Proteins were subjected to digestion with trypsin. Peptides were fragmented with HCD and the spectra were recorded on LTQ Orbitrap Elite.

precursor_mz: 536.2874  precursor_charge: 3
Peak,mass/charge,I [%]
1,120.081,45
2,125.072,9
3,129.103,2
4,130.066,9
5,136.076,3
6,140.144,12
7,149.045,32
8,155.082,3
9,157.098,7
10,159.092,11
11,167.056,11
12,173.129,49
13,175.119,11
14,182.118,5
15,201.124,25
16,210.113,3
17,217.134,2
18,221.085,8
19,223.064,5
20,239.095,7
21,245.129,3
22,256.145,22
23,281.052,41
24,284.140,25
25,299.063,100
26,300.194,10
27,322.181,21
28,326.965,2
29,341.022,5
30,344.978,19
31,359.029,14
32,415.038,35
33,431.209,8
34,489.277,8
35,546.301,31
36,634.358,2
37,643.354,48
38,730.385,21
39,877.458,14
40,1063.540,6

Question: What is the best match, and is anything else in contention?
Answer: SLVFPWFSPGGSGLR (99%)

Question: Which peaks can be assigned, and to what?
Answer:
120.081	imm(F)
155.082	int PG
159.092	imm(W)
173.129	a2
175.119	y1
201.124	b2
217.134	int FP-28
245.129	int FP
256.145	int PW-28
284.140	int PW
300.194	b3
322.181	y7^2+
431.209	int FPW
489.277	y5
546.301	y6
643.354	y7
730.385	b6
877.458	b7
1063.540	y10

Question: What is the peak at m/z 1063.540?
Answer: The m/z 1063.540 peak is y10, meaning the last 10 residues (WFSPGGSGLR), charge 1+.

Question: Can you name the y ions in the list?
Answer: y1, y5, y6, y7 and y10.